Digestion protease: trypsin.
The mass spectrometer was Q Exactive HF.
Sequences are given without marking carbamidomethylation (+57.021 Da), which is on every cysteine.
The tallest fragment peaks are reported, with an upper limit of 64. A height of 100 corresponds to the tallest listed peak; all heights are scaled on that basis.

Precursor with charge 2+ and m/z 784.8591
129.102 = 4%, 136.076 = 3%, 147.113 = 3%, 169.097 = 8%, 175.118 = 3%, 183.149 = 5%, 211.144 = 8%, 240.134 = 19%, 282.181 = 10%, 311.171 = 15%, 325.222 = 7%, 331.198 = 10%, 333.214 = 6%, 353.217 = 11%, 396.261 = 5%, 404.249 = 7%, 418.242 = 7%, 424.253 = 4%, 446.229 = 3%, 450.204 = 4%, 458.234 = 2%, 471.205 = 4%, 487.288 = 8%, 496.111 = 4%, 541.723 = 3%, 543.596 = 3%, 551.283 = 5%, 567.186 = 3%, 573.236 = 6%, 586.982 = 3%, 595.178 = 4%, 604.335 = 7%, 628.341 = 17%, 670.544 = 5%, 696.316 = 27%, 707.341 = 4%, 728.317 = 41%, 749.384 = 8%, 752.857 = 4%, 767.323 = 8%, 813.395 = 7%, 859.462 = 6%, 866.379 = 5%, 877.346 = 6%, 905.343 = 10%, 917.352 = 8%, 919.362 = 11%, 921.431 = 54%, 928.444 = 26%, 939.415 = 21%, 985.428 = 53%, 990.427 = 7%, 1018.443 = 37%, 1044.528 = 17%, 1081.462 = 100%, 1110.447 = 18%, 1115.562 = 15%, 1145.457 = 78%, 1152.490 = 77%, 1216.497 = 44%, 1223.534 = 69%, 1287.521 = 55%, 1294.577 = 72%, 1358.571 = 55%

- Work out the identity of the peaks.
  y1 = 147.11; y3 = 333.21; y4 = 404.25; y5 = 551.28; y7 = 813.40; y9 = 985.43; y10 = 1145.46; y10++ = 573.24; y11 = 1216.50; y12 = 1287.52; y13 = 1358.57; y14++ = 728.32; b2 = 211.14; b3 = 282.18; b4 = 353.22; b5 = 424.25; b9 = 919.36; b10 = 1018.44; y1-H2O = 129.10; y5-CH4SO = 487.29; y7-CH4SO = 749.38; y9-CH4SO = 921.43; y10-CH4SO = 1081.46; y12-CH4SO = 1223.53; y13-CH4SO = 1294.58; y14-CH4SO++ = 696.32; a2 = 183.15; a4 = 325.22; a5 = 396.26; precursor-CH4SO++ = 752.86; internal PAA = 240.13; internal PAAA = 311.17

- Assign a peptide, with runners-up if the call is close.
  LPAAACGDM[Dioxidation]VM[Oxidation]ASVK
Confidence in the match: 90%